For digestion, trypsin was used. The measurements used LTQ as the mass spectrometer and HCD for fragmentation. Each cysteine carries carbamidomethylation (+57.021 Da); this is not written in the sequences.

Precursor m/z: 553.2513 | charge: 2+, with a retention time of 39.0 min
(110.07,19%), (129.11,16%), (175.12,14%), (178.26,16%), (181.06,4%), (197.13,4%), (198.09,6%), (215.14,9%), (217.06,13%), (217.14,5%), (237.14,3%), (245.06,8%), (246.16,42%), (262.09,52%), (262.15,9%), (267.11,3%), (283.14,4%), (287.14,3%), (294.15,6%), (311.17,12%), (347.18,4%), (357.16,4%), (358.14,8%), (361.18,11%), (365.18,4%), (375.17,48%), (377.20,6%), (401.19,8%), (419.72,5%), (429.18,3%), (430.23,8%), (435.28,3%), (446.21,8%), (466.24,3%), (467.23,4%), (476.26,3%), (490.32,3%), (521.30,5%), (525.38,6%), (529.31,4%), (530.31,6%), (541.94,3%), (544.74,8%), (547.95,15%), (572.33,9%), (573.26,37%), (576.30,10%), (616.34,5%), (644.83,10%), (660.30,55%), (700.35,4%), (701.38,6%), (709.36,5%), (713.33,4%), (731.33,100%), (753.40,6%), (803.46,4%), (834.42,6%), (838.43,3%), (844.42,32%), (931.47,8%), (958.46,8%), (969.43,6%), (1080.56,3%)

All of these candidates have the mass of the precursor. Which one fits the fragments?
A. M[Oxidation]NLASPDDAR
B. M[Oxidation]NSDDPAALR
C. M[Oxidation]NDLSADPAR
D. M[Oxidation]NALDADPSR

A

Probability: 99%
Peak annotations:
731.33	y7
660.30	y6
262.09	b2
375.17	b3
246.16	y2
573.26	y5
844.42	y8
175.12	y1
311.17	b3-CH4SO
361.18	y3
245.06	b2-NH3
958.46	y9
544.74	parent-NH3^2
358.14	b3-NH3
446.21	b4
198.09	b2-CH4SO
347.18	a3
357.16	b3-H2O
713.33	y7-H2O
429.18	b4-NH3
287.14	y5^2